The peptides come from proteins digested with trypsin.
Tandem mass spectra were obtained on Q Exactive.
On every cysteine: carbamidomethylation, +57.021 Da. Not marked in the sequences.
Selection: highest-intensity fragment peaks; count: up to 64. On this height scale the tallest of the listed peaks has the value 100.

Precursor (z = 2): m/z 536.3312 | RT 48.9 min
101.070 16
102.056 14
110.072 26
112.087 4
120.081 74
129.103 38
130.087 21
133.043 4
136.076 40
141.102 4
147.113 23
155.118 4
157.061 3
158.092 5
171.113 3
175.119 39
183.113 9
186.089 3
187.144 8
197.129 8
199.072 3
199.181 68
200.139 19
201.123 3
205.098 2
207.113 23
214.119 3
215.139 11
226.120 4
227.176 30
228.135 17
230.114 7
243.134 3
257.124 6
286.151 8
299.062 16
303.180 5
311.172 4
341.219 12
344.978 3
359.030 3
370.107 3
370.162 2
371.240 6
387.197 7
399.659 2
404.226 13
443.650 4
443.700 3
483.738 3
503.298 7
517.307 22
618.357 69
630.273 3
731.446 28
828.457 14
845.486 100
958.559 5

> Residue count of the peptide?
It has 9 residues.

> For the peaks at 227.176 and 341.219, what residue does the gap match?
Taking the difference yields 114.043, in agreement with asparagine (N), residue mass 114.043.

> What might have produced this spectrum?
* LLNLTLTQR (0.99)

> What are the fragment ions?
Q immonium (101.070) | R-17 immonium (112.087) | y1-17 (158.092) | y1 (175.119) | int(LT-28) (187.144) | int(LT-18) (197.129) | a2 (199.181) | int(LN-28) (200.139) | int(LT) (215.139) | b2 (227.176) | int(LN) (228.135) | int(TQ) (230.114) | y2-17 (286.151) | y2 (303.180) | b3 (341.219) | y3-17 (387.197) | y3 (404.226) | y4 (517.307) | y5 (618.357) | y6 (731.446) | y7-17 (828.457) | y7 (845.486)